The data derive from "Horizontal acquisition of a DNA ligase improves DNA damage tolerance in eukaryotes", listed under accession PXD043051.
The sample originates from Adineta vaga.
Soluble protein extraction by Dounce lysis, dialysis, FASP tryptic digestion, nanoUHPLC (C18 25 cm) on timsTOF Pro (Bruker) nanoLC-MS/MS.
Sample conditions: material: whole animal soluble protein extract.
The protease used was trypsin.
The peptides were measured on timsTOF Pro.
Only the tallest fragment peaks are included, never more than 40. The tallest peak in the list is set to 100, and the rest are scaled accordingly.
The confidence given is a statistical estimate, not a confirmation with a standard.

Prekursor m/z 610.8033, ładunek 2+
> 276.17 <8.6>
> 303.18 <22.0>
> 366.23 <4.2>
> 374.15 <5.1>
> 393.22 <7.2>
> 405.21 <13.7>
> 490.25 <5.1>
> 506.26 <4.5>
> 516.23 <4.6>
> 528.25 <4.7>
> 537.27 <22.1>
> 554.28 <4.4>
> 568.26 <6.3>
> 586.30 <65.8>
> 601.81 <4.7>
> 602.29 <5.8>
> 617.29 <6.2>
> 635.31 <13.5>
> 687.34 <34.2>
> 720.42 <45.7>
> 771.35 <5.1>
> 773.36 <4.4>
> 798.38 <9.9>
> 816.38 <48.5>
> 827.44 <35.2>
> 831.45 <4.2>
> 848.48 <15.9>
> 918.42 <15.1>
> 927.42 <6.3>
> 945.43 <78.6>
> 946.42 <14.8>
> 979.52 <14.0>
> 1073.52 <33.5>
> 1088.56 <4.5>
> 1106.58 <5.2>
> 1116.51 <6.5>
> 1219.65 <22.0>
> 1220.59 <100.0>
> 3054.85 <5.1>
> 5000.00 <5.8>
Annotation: b2 = 276.17 | y2 = 303.18 | b3 = 405.21 | y9-H2O++ = 528.25 | y9++ = 537.27 | y5 = 586.30 | parent-NH3++ = 602.29 | b5-H2O = 617.29 | b5 = 635.31 | y6 = 687.34 | y7-H2O = 798.38 | y7 = 816.38 | b8 = 918.42 | y8-H2O = 927.42 | y8 = 945.43 | y9 = 1073.52 | parent = 1220.59
Possible identities:
* FKEETPADQR: almost certain
Calculated monoisotopic mass: 1219.5833 Da | Error: +7.1 ppm | Intensity explained: 68% | Backbone bonds with an ion: 6 of 9 | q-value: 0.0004 | From protein: Uncharacterized protein (BJG266_LOCUS4744, A0A813Z6W4) | Protein positions: 5-14 | Precursor neutral mass: 1219.592 Da